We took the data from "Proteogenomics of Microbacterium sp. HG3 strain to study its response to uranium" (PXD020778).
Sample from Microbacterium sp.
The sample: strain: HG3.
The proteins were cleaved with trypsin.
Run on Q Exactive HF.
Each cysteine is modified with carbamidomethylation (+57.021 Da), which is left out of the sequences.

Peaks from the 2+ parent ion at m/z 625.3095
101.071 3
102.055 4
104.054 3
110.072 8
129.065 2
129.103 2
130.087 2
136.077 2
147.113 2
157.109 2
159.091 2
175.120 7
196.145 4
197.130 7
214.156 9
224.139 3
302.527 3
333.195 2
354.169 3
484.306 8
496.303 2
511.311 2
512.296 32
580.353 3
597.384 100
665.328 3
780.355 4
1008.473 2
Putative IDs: {"QLEVDGTSSWK": "99%"}
Modified residues: none
Theoretical neutral mass: 1248.5986 Da
Precursor error: +4.7 ppm
What each peak is: {"147.113": "y1", "333.195": "y2", "665.328": "y6", "780.355": "y7", "1008.473": "y9", "129.103": "y1-H2O", "130.087": "y1-NH3", "224.139": "b2-H2O", "354.169": "b3-NH3", "101.071": "a1", "214.156": "a2", "102.055": "immonium E", "159.091": "immonium W"}